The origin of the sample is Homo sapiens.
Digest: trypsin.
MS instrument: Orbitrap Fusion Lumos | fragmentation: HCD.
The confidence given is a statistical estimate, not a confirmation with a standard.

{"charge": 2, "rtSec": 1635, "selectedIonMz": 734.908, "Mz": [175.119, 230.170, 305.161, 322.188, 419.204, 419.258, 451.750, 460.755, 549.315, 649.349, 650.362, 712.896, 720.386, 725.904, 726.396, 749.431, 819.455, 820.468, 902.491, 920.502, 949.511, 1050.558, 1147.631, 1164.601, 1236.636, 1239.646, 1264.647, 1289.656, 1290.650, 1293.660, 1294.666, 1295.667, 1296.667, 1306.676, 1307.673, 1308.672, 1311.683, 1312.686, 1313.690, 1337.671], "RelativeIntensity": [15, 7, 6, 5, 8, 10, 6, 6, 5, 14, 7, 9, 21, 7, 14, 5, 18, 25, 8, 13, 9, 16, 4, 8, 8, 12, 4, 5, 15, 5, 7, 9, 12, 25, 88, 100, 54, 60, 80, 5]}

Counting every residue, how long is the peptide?
Peptide length = 10 residues.

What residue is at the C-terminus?
R, that is, arginine.

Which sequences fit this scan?
- [TMTpro]-NTEAVTLNFR 99%

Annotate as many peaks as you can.
175.12 y1 +R; 322.19 y2 +F; 549.32 y4 +LN; 650.36 y5 +T; 749.43 y6 +V; 820.47 y7 +A; 949.51 y8 +E; 1050.56 y9 +T; 419.26 b1 +[TMTpro]-N; 649.35 b3 +TE; 720.39 b4 +A; 819.46 b5 +V; 920.50 b6 +T; 1147.63 b8 +LN; 305.16 y2-NH3; 419.20 y3-NH3; 902.49 b6-H2O; 725.90 p-H2O++; 726.40 p-NH3++

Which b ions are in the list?
b1, b3, b4, b5, b6 and b8.

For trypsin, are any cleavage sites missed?
No, none.

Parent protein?
Cleavage and polyadenylation specificity factor subunit 3 (CPSF3, Q9UKF6), residues 450 to 459.

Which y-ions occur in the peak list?
y1, y2, y4, y5, y6, y7, y8 and y9.